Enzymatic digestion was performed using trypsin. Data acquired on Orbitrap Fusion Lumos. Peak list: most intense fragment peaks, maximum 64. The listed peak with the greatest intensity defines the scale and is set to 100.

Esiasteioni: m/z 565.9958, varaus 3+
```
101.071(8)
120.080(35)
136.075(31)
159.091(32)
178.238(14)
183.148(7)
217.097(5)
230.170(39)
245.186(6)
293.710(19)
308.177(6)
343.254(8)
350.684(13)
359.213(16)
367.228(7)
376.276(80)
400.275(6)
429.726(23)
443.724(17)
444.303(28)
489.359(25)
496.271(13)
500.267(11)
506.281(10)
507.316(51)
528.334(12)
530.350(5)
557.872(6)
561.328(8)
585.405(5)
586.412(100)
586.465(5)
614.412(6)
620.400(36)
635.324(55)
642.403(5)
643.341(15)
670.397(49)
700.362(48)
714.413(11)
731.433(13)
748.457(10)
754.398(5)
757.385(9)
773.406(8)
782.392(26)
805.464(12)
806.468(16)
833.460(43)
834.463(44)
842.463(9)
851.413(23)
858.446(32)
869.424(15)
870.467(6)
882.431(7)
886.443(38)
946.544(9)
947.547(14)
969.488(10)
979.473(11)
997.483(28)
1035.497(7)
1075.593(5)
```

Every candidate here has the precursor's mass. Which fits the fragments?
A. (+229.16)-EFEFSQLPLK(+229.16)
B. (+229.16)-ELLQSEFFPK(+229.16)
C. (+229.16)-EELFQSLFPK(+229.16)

A

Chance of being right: 99%
Annotation:
mz,ion
376.28,y1
489.36,y2
245.19,y2^2
586.41,y3
293.71,y3^2
359.21,b1
506.28,b2
635.32,b3
782.39,b4
869.42,b5
997.48,b6
851.41,b5-H2O
979.47,b6-H2O
754.40,a4
969.49,a6
101.07,imm Q
120.08,imm F
230.17,tag ion
Probably mixed in: (+229.16)-LTPEYLQLMK(+229.16) [z=3] - b2 444.30, y2 507.32, y3 620.40, b4 670.40, y4 748.46, b5 833.46, b6 946.54